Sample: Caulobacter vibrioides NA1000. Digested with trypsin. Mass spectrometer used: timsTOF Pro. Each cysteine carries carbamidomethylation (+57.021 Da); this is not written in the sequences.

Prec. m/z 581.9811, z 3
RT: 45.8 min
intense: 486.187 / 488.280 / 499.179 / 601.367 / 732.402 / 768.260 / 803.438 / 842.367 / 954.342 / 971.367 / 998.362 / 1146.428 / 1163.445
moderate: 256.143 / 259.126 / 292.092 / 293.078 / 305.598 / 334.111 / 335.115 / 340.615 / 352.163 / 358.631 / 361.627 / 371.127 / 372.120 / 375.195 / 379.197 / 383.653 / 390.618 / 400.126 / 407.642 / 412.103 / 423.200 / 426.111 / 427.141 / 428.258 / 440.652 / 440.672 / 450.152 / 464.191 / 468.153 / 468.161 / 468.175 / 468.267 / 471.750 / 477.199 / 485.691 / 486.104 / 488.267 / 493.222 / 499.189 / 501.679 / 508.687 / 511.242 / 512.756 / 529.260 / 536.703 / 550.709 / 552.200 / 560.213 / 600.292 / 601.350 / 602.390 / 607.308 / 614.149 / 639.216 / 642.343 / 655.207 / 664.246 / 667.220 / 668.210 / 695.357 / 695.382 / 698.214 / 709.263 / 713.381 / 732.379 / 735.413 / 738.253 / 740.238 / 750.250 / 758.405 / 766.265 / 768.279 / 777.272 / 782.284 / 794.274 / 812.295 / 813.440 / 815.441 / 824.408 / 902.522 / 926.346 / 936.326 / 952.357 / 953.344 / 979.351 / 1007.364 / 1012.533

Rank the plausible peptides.
QGLETLAEVAMLLEAR (prob. 99%)

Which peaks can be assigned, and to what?
y3 = 375.195, y4 = 488.280, b5-18 = 511.242, b5 = 529.260, y5 = 601.367, b6 = 642.343, b7-18 = 695.382, b7 = 713.381, y6 = 732.402, y7 = 803.438, b8-18 = 824.408, y8 = 902.522, b10 = 1012.533

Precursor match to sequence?
Expected m/z 581.9818; deviation -1.3 ppm.

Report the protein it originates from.
GT1/WbuB-like N-acetyl-L-fucosamine transferase (CCNA_03998, A0A0H3IZA3), residues 255 to 270.

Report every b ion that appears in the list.
b5, b6, b7 and b10.